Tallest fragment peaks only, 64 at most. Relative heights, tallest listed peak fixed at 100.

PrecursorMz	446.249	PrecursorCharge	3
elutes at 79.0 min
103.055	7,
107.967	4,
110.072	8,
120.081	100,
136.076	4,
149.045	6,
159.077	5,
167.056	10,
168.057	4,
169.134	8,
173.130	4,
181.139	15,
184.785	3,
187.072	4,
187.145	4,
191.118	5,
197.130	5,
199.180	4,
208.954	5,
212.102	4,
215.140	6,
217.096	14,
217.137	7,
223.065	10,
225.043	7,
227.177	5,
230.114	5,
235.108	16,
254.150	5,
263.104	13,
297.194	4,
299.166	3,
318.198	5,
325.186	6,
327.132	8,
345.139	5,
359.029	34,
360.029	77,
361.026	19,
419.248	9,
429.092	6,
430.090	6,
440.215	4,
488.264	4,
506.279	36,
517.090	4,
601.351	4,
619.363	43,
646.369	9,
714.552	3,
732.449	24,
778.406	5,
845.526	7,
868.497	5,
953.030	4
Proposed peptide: FDAGTLLLSTHR[+6.0201]
Confidence: 0.99
PTMs: a heavy SILAC label on R12; Formula: C53[13C]6H95N17O18; Monoisotopic mass: 1335.7242 Da; Explained intensity: 52%; Protein: Vacuolar protein-sorting-associated protein 36 (VPS36, Q86VN1); Position in protein: 35-46; Organism: Homo sapiens; Measured neutral mass: 1335.725 Da; Order not fixed by the main ion series: F1-D2, A3-T5
Peak annotations: imm(H) 110.072 | imm(F) 120.081 | int. GT 159.077 | y1 181.139 | int. DA 187.072 | int. TL-CO 187.145 | int. TL-H2O 197.130 | int. LL-CO 199.180 | int. AGT-H2O 212.102 | int. TL 215.140 | int. LL 227.177 | int. AGT 230.114 | a2 235.108 | b2 263.104 | y2 318.198 | int. DAGT 345.139 | y3 419.248 | y4-H2O 488.264 | y4 506.279 | y5-H2O 601.351 | y5 619.363 | y6 732.449 | y7 845.526

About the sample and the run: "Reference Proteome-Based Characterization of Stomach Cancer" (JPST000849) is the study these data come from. Source organism: Homo sapiens. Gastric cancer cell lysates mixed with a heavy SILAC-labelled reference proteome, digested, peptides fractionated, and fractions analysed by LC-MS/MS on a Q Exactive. Digestion enzyme: trypsin. MS2 spectra: HCD, acquired on Q Exactive.